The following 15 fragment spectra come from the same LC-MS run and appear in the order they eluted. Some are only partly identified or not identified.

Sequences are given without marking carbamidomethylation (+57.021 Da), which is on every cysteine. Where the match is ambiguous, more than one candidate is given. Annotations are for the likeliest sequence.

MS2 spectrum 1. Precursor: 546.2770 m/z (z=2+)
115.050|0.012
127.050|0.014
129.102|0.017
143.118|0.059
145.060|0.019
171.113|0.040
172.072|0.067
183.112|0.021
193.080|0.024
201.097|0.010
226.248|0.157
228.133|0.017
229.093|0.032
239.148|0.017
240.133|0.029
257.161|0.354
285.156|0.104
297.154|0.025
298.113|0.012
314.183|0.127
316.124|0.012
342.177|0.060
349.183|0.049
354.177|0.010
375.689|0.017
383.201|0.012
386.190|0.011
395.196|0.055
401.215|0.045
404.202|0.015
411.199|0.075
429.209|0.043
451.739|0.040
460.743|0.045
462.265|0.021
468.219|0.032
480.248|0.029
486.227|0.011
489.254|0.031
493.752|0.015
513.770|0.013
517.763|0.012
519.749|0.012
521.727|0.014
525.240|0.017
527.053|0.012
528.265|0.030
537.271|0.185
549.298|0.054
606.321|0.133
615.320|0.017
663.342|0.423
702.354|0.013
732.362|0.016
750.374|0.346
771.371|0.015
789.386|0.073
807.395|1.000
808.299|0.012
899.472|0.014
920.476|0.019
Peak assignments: none made
Call: unassigned

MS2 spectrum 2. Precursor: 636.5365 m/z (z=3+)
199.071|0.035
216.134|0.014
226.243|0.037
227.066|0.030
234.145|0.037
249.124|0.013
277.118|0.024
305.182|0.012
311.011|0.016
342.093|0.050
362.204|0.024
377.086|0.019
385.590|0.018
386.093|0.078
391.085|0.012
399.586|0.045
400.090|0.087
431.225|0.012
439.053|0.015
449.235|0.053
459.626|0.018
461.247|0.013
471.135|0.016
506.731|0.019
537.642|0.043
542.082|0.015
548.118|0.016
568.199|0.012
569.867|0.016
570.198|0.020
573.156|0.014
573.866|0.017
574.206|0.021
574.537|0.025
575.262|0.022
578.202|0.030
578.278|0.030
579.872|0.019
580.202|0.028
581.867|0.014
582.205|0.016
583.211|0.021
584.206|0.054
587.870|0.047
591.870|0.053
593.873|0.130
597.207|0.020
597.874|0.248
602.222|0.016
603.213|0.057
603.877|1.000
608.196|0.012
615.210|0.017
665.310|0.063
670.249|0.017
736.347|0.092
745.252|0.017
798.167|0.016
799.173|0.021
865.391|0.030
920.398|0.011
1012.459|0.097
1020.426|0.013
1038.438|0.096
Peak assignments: none made
Call: no reliable match

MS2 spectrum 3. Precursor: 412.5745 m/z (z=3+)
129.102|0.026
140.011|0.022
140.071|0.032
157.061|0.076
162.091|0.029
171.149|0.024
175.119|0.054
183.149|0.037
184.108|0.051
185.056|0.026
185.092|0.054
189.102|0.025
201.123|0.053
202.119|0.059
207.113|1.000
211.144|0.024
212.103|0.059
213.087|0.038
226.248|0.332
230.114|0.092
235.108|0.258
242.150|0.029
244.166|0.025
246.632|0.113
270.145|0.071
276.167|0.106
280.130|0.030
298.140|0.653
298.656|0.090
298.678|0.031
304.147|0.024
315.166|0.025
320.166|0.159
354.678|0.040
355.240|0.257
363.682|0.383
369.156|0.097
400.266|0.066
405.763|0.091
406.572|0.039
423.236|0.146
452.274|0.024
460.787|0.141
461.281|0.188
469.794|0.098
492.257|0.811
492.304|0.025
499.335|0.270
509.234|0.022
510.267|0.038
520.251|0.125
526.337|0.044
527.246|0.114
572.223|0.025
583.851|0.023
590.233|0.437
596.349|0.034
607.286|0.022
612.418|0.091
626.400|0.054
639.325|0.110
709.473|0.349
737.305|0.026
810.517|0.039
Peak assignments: none made
Call: unidentified

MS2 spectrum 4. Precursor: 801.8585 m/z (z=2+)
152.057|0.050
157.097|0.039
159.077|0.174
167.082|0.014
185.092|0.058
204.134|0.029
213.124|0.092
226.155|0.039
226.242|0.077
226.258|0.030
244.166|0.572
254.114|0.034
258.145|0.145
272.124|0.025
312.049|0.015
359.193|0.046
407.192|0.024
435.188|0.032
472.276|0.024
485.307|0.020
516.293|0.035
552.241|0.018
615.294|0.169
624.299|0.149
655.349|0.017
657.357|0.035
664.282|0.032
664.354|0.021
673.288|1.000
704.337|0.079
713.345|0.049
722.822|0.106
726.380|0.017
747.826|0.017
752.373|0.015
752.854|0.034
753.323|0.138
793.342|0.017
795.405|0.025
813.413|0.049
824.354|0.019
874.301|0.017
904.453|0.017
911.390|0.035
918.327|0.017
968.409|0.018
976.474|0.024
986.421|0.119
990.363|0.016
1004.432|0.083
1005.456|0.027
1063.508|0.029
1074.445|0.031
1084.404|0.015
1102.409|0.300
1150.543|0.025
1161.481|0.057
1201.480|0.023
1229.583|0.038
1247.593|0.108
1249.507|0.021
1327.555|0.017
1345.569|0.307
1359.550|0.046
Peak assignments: none made
Call: no reliable match

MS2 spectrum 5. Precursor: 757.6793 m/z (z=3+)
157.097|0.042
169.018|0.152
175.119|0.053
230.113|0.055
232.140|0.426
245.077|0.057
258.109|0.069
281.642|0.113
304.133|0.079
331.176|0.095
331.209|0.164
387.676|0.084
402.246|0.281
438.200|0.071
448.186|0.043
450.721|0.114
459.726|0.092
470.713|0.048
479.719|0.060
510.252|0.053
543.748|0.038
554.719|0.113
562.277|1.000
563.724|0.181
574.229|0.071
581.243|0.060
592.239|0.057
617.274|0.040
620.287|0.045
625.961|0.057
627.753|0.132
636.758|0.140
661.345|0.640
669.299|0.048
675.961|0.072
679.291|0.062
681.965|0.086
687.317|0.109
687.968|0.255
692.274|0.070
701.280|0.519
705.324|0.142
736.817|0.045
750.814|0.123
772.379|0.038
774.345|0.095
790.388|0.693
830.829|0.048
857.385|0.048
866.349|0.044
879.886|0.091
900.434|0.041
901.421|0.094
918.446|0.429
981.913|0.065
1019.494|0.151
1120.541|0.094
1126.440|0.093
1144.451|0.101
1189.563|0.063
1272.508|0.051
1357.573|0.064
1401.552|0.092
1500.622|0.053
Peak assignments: none made
Call: unidentified

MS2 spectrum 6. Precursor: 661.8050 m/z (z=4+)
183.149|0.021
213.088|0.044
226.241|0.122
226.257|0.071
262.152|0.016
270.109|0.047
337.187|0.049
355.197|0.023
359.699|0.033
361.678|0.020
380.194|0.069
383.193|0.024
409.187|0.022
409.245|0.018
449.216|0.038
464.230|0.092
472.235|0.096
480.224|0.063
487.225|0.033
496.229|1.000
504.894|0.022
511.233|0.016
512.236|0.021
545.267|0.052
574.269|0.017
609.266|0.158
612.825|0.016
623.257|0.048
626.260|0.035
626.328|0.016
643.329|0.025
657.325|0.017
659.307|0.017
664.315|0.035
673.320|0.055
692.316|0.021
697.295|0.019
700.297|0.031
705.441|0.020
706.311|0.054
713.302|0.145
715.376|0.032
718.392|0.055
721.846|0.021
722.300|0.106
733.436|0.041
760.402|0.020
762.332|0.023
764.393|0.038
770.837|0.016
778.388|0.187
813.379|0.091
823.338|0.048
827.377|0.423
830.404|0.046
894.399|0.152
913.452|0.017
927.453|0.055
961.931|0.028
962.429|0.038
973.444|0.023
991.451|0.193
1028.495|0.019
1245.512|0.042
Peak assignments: none made
Call: no confident match

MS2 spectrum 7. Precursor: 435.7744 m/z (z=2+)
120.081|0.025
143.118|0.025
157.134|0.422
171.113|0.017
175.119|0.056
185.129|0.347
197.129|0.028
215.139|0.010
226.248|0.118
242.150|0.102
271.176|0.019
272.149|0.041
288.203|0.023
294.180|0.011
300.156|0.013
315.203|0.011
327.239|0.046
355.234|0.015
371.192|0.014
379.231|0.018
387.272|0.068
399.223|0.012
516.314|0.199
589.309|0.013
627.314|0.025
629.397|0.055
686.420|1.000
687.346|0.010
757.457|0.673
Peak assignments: 143.118 -> int GL-28; 157.134 -> a2; 171.113 -> int GL; 175.119 -> y1; 185.129 -> b2; 242.150 -> b3; 271.176 -> y2-17; 288.203 -> y2; 300.156 -> int GLE; 315.203 -> y5^2; 327.239 -> a4; 355.234 -> b4; 371.192 -> int AGLE; 379.231 -> y7^2; 387.272 -> y3; 399.223 -> int GLEV; 516.314 -> y4; 629.397 -> y5; 686.420 -> y6; 757.457 -> y7
Call: IAGLEVLR (very strong, 98%)
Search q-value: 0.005

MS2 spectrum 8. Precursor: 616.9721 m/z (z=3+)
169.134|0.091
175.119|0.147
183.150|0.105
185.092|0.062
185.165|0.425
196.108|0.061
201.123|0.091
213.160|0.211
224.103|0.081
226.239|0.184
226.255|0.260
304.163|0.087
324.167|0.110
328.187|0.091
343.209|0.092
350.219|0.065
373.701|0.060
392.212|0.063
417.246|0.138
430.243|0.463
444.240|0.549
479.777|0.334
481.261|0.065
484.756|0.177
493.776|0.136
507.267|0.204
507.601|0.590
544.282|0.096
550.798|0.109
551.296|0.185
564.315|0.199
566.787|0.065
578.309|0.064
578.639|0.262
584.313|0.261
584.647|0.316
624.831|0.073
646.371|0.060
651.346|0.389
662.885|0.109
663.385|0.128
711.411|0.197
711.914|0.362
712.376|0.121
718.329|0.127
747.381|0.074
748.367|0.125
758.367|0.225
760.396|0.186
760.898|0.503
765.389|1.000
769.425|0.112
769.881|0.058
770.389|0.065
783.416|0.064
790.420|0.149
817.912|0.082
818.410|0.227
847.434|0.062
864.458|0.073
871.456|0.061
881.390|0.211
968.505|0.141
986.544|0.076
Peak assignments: none made
Call: unidentified

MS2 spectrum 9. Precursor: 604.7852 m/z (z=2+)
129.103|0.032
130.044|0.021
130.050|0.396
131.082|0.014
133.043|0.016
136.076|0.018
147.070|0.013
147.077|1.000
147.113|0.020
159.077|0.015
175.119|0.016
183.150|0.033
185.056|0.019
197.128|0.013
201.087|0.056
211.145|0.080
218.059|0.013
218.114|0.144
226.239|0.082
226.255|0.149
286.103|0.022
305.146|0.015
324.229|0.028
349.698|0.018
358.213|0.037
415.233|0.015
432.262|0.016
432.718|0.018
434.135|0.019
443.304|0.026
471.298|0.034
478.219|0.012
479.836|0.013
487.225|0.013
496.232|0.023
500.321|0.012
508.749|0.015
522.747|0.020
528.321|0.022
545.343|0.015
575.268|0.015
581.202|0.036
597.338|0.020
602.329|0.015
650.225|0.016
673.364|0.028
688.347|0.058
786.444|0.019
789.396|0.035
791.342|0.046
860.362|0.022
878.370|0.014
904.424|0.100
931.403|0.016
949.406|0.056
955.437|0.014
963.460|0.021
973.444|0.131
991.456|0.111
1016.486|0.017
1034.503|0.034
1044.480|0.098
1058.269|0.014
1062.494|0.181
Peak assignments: none made
Call: no confident match

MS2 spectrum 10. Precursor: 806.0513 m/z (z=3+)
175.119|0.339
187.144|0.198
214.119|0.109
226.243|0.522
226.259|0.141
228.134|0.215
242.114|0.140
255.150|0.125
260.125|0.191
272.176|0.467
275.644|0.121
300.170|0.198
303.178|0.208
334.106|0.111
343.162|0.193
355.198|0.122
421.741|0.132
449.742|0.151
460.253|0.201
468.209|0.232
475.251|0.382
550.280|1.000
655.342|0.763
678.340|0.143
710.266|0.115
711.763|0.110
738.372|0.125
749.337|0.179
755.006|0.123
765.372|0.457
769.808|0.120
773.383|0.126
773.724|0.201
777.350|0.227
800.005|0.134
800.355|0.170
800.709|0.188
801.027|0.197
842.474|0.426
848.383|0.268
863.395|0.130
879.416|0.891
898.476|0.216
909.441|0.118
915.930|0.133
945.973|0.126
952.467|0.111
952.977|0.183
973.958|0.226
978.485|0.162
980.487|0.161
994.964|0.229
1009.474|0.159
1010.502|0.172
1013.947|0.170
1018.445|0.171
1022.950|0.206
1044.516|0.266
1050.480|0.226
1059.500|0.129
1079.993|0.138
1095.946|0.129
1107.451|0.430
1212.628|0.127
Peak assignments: 175.119 -> y1; 272.176 -> a2; 300.170 -> b2; 303.178 -> y2; 777.350 -> y7; 848.383 -> y8; 915.930 -> y17^2; 945.973 -> y19-98^2; 994.964 -> y19^2; 1044.516 -> y10; 1050.480 -> y20-17^2
Call: WLQSAGLQHLAS[Phospho]PVASTGNDQR (strong, 85%)
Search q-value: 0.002

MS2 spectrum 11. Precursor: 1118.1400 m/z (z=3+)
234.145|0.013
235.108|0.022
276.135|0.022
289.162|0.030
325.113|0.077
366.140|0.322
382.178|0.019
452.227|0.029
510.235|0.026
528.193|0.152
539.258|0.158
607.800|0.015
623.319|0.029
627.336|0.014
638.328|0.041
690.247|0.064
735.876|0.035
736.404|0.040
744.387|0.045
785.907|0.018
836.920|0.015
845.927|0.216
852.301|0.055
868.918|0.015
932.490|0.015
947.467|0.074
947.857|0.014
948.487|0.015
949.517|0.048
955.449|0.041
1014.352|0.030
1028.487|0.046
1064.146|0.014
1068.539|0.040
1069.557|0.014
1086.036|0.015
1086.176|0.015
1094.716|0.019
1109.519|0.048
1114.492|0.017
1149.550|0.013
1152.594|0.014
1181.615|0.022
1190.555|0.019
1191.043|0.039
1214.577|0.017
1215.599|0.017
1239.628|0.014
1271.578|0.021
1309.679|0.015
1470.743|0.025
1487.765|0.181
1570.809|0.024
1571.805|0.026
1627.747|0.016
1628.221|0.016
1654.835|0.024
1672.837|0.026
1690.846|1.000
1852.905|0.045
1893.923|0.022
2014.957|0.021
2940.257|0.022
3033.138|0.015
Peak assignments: none made
Call: unassigned

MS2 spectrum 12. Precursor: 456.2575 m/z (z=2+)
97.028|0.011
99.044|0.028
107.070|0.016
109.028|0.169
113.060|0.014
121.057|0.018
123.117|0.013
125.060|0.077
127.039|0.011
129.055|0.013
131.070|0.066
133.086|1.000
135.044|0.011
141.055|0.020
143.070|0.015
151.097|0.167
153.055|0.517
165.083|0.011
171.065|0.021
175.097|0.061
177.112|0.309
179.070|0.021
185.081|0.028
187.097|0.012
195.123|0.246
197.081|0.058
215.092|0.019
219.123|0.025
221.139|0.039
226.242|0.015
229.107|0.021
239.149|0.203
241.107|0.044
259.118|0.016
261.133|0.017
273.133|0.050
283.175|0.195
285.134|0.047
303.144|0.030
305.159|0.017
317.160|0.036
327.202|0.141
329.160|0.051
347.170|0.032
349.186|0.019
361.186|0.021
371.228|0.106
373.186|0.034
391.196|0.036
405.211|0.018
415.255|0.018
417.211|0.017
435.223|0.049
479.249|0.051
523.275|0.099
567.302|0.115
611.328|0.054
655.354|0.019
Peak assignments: none made
Call: unassigned

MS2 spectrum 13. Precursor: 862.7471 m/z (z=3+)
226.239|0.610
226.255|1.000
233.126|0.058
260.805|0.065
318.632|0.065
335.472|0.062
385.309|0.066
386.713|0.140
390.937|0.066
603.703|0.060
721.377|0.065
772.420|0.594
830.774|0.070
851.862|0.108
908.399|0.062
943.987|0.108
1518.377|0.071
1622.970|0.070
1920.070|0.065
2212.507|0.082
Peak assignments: none made
Call: unassigned

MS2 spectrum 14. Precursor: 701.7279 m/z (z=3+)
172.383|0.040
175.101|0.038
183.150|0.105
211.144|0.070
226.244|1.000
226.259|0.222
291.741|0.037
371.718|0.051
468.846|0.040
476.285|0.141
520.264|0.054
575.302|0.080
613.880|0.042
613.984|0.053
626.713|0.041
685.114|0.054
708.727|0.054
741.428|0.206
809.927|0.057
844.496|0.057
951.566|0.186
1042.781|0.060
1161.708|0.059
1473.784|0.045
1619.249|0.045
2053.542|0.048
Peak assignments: 476.285 -> y9^2; 741.428 -> y7; 844.496 -> b9-98; 951.566 -> y9; 1161.708 -> y11
Call: S[Phospho]PSAVPLPLPLPLPEVAGIR (weak, 55%)

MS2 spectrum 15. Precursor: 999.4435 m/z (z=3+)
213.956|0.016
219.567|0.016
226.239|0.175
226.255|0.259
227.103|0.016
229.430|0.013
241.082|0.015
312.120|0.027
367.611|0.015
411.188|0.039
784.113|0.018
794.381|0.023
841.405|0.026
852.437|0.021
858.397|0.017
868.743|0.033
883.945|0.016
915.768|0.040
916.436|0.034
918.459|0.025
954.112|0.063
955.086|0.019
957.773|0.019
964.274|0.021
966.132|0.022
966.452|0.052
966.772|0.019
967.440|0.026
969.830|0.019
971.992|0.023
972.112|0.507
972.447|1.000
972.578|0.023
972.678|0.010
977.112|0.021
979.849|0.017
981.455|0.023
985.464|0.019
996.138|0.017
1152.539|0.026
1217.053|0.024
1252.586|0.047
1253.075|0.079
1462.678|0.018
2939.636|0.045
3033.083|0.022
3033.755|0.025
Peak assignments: none made
Call: no peptide assigned

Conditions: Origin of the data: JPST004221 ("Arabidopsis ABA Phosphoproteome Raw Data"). Material from Arabidopsis thaliana was analysed. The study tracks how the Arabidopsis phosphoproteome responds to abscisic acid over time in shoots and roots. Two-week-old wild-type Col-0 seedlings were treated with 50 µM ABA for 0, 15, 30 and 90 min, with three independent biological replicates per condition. Proteolysis was carried out with trypsin. Note that the data were acquired on Q Exactive with HCD fragmentation.